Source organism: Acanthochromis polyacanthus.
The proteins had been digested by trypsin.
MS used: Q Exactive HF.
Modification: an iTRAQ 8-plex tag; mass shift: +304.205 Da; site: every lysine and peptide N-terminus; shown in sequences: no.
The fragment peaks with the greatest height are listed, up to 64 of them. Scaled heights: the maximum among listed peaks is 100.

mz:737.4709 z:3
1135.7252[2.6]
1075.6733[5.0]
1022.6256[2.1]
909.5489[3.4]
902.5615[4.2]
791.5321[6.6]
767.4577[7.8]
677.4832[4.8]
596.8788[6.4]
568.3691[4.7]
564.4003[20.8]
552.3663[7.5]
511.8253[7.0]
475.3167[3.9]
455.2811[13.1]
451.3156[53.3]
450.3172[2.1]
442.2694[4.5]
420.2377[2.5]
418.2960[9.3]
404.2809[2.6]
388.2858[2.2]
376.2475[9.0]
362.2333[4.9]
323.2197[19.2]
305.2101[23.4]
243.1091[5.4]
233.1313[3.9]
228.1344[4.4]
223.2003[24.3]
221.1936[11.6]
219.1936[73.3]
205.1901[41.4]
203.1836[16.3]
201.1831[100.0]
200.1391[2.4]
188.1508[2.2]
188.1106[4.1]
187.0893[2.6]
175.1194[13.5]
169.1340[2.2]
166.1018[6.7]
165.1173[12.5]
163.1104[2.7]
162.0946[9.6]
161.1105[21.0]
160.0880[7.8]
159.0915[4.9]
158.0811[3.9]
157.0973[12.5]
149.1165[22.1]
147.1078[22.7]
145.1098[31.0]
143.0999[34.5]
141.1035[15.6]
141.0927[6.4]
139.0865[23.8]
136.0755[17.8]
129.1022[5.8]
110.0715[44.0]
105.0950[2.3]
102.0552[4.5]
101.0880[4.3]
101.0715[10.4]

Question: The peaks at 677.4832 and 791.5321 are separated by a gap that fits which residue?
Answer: gap=114.0489; residue=asparagine (N); residue mass=114.0429

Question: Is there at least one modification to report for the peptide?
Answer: Nope.

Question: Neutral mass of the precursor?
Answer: 2209.391 Da = 3 × (m/z − 1.00728).

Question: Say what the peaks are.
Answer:
ion	m/z
y1+	451.3156
y2+	564.4003
y3+	677.4832
y4+	791.5321
y7+	1075.6733
b1+	362.2333
b3+	909.5489
b3++	455.2811
b4+	1022.6256
b4++	511.8253
b5+	1135.7252
b5++	568.3691
b6++	596.8788
b9++	767.4577
y5-NH3+	902.5615
imm Q	101.0715
tag ion	305.2101

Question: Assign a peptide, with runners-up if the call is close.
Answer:
1. GKDLIGVQNLLK [99%]

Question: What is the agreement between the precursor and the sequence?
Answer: Theoretical m/z = 737.4715, thus error = -0.8 ppm.

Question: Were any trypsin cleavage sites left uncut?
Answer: Missed sites: 1, after K2.

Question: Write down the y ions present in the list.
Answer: y1, y2, y3, y4 and y7.

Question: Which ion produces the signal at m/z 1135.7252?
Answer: That peak, m/z 1135.7252, is b5+: the first 5 residues (GKDLI), charge 1+.